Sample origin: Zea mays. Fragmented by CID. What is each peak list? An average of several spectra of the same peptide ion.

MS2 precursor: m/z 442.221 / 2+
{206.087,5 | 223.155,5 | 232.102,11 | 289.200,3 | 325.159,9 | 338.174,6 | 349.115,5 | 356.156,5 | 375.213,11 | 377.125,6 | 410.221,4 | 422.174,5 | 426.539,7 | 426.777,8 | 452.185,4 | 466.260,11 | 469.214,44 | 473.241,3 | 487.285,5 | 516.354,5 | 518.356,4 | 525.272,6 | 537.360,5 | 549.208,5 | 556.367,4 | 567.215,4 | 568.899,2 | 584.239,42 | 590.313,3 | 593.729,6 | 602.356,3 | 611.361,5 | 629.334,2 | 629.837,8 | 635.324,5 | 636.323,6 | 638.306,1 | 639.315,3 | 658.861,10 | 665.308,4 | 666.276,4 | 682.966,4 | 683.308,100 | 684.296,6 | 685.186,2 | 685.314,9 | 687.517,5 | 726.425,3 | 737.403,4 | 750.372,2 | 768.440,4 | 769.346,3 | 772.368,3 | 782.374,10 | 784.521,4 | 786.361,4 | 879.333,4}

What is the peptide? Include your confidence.
TVVDMYR [very strong]

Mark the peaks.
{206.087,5 [n/a] | 223.155,5 [n/a] | 232.102,11 [n/a] | 289.200,3 [n/a] | 325.159,9 [n/a] | 338.174,6 [y2] | 349.115,5 [n/a] | 356.156,5 [n/a] | 375.213,11 [n/a] | 377.125,6 [n/a] | 410.221,4 [n/a] | 422.174,5 [n/a] | 426.539,7 [n/a] | 426.777,8 [n/a] | 452.185,4 [y3-NH3] | 466.260,11 [n/a] | 469.214,44 [y3] | 473.241,3 [n/a] | 487.285,5 [n/a] | 516.354,5 [n/a] | 518.356,4 [n/a] | 525.272,6 [n/a] | 537.360,5 [n/a] | 549.208,5 [n/a] | 556.367,4 [n/a] | 567.215,4 [y4-NH3] | 568.899,2 [n/a] | 584.239,42 [y4] | 590.313,3 [n/a] | 593.729,6 [n/a] | 602.356,3 [n/a] | 611.361,5 [n/a] | 629.334,2 [n/a] | 629.837,8 [n/a] | 635.324,5 [n/a] | 636.323,6 [n/a] | 638.306,1 [n/a] | 639.315,3 [n/a] | 658.861,10 [n/a] | 665.308,4 [n/a] | 666.276,4 [y5-NH3] | 682.966,4 [n/a] | 683.308,100 [y5] | 684.296,6 [n/a] | 685.186,2 [n/a] | 685.314,9 [n/a] | 687.517,5 [n/a] | 726.425,3 [n/a] | 737.403,4 [n/a] | 750.372,2 [n/a] | 768.440,4 [n/a] | 769.346,3 [n/a] | 772.368,3 [n/a] | 782.374,10 [y6] | 784.521,4 [n/a] | 786.361,4 [n/a] | 879.333,4 [n/a]}

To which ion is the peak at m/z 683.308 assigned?
You are looking at y5 at m/z 683.308, which corresponds to the last 5 residues (VDMYR), charge 1+.

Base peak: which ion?
That peak, m/z 683.308, is y5: the last 5 residues (VDMYR), charge 1+.